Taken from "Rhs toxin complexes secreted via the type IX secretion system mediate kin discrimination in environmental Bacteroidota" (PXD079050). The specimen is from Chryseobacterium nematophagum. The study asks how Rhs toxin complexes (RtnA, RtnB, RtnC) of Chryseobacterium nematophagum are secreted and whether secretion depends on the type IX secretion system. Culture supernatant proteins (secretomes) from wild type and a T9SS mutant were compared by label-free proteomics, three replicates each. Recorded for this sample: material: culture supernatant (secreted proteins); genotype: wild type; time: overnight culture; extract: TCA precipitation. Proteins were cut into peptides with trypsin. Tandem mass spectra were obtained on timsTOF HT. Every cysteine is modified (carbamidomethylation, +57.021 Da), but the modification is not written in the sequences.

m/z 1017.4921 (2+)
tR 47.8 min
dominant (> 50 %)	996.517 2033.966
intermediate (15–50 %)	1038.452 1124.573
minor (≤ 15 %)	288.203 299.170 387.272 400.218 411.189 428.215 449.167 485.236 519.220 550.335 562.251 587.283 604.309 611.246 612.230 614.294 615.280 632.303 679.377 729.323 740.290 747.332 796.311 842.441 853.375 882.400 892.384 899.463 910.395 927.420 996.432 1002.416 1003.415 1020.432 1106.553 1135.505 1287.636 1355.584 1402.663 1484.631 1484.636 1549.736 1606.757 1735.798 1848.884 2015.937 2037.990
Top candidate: GQIEGFDYQPGYEYVLR
Certainty: 0.99
Lower-ranked matches: n/a
Calculated mass: 2032.9531 Da
Explained intensity: 89%
Cleavages seen: 14 of 16
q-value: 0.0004
Taxon: Chryseobacterium nematophagum
Observed mass: 2032.970 Da
Specificity: one end was not made by the enzyme
Order not fixed by the main ion series: G1-Q2, L16-R17
Identified fragments:
| m/z | ion |
|---|---|
| 2033.966 | p |
| 996.517 | y8 |
| 1038.452 | b9 |
| 1124.573 | y9 |
| 910.395 | b8 |
| 1848.884 | y15 |
| 1402.663 | y11 |
| 632.303 | b6 |
| 747.332 | b7 |
| 1287.636 | y10 |
| 679.377 | y5 |
| 1735.798 | y14 |
| 428.215 | b4 |
| 550.335 | y4 |
| 899.463 | y7 |
| 299.170 | b3 |
| 1606.757 | y13 |
| 604.309 | a6 |
| 1549.736 | y12 |
| 485.236 | b5 |
| 387.272 | y3 |
| 892.384 | b8-H2O |
| 288.203 | y2 |
| 882.400 | a8 |
| 615.280 | b6-NH3 |
| 842.441 | y6 |
| 411.189 | b4-NH3 |
| 1355.584 | b12 |
| 729.323 | b7-H2O |
| 614.294 | b6-H2O |
| 449.167 | internal-EGFD |
| 400.218 | a4 |
| 1106.553 | y9-H2O |
| 1484.631 | b13 |
| 1135.505 | b10 |